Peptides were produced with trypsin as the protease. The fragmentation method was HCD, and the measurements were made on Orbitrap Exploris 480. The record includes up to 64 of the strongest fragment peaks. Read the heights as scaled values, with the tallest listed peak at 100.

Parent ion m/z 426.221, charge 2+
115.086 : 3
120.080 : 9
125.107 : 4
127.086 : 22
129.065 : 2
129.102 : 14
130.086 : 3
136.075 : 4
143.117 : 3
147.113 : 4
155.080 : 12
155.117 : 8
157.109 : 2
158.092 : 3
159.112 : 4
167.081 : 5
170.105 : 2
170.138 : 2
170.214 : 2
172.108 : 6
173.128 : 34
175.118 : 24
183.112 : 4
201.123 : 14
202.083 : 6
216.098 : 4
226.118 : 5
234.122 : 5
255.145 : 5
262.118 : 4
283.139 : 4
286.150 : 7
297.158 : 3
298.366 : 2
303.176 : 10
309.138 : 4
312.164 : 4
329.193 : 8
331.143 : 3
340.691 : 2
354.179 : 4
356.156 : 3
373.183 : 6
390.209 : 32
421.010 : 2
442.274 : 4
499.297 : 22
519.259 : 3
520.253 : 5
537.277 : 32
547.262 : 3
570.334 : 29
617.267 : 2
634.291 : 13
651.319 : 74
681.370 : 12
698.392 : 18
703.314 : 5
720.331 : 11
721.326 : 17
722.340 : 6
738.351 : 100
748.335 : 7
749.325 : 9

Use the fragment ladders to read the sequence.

The precursor is at m/z 426.221, its charge is 2+, and its neutral mass is 850.427 Da.

y series, C-terminal end first, starting from the mass of water plus a proton (19.018):
y1 175.118: +156.100 = R
y2 303.176: +128.058 = Q
y3 390.209: +87.033 = S
y4 537.277: +147.068 = F
y5 651.319: +114.042 = N
y6 738.351: +87.032 = S
The whole peptide (MH+) lies 113.08 above the last y ion, matching L/I

The spectrum is assigned to LSNFSQR, calculated mass 850.430 Da. Telling L from I takes more than these masses.

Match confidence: 0.99
What each peak is: 120.080 is immonium F, 157.109 is y1-H2O+, 158.092 is y1-NH3+, 173.128 is a2+, 175.118 is y1+, 183.112 is b2-H2O+, 201.123 is b2+, 202.083 is int SN, 216.098 is int SQ, 234.122 is int NF-CO, 262.118 is int NF, 286.150 is y2-NH3+, 297.158 is b3-H2O+, 303.176 is y2+, 373.183 is y3-NH3+, 390.209 is y3+, 520.253 is y4-NH3+, 537.277 is y4+, 634.291 is y5-NH3+, 651.319 is y5+, 721.326 is y6-NH3+, 738.351 is y6+
Likely interfering peptide: GPQAGLGPR, charge 2, m/z 426.74; its peaks: 155.080 is b2+, 283.139 is b3+, 329.193 is y3+, 354.179 is b4+, 442.274 is y4+, 499.297 is y5+, 570.334 is y6+, 698.392 is y7+